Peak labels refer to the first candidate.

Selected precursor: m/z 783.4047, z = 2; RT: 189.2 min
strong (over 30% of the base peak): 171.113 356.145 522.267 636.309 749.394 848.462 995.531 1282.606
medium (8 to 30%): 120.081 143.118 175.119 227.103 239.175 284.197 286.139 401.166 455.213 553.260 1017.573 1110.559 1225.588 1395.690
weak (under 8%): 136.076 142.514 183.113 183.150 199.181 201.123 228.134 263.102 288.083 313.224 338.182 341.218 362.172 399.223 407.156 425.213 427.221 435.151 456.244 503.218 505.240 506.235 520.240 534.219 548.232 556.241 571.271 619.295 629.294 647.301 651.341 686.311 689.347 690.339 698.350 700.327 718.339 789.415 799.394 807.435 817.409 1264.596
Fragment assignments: y1 +R (175.12) | y2 +Y (338.18) | y3 +S (425.21) | y4 +P (522.27) | y5 +N (636.31) | y6 +L (749.39) | y7 +V (848.46) | y8 +F (995.53) | y9 +D (1110.56) | y10 +D (1225.59) | y11 +G (1282.61) | y12 +L (1395.69) | y12(2+) (698.35) | b2 +GL (171.11) | b3 +L (284.20) | b4 +G (341.22) | b5 +D (456.24) | b6 +D (571.27) | b7 +F (718.34) | b8 +V (817.41) | y4-17 (505.24) | y11-18 (1264.60) | y12-18(2+) (689.35) | b6-18 (553.26) | b7-18 (700.33) | b8-18 (799.39) | a2 (143.12) | a4 (313.22) | a8 (789.42) | int LN (228.13) | int DF (263.10) | int LGD (286.14) | int GDD (288.08) | int DFV (362.17) | int LLGD (399.22) | int LGDD (401.17) | int GDDF (435.15) | immonium F (120.08) | immonium Y (136.08)
Candidates:
1) GLLGDDFVLNPSYR, confident
Calculated mass: 1564.7886 Da
Precursor mass error: +4.0 ppm
Intensity explained: 82%
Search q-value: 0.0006
Observed mass: 1564.795 Da
Order not fixed by the main ion series: G1-L2

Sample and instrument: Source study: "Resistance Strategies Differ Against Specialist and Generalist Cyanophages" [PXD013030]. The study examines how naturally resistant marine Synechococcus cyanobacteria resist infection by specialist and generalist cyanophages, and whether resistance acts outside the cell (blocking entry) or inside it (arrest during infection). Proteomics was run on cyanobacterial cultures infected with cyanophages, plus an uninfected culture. enzyme=trypsin. Instrument used: Q Exactive. Fragmentation used: HCD.